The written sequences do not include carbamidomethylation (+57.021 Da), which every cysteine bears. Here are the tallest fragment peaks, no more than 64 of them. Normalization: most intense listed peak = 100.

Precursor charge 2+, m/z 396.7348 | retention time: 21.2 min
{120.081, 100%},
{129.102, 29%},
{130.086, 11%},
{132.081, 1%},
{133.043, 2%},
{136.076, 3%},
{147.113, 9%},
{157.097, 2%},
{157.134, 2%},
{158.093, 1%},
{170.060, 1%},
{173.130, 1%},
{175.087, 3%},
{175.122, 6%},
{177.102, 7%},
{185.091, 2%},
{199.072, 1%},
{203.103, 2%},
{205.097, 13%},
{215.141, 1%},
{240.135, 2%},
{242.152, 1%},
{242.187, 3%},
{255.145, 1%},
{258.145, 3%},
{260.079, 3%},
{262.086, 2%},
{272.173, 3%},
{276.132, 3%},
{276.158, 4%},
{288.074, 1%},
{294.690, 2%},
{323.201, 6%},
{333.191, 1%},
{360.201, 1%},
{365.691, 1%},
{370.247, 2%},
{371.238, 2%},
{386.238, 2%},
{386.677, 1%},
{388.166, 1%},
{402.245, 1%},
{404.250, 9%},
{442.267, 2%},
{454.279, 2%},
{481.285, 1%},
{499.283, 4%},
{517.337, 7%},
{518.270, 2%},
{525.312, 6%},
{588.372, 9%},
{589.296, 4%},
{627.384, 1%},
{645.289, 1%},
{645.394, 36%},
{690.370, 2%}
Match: FGAIKEK
Estimated confidence: secure
Molecular formula: C37H61N9O10
Calculated monoisotopic mass: 791.4541 Da
Intensity explained: 78%
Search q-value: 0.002
Precursor neutral mass: 791.455 Da
Cleavage: one end was not made by the enzyme
Residues whose order the peaks leave open: none
Annotated peaks: 147.113 [y1] | 276.158 [y2] | 404.250 [y3] | 517.337 [y4] | 588.372 [y5] | 294.690 [y5^2] | 645.394 [y6] | 323.201 [y6^2] | 205.097 [b2] | 276.132 [b3] | 129.102 [y1-H2O] | 130.086 [y1-NH3] | 258.145 [y2-H2O] | 386.238 [y3-H2O] | 627.384 [y6-H2O] | 177.102 [a2] | 242.152 [int(GAI)] | 242.187 [int(IK)] | 370.247 [int(GAIK)] | 442.267 [int(AIKE)] | 120.081 [immonium F]

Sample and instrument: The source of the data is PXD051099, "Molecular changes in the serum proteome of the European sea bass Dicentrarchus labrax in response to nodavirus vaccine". The sample comes from Dicentrarchus labrax. The study characterises the serum proteome of European sea bass by shotgun proteomics and compares serum from fish vaccinated against red-spotted grouper nervous necrosis nodavirus (RGNNV) with serum from unvaccinated fish. The sample: material: blood serum. Digestion of the proteins employed trypsin. Data acquired on Orbitrap Exploris 480.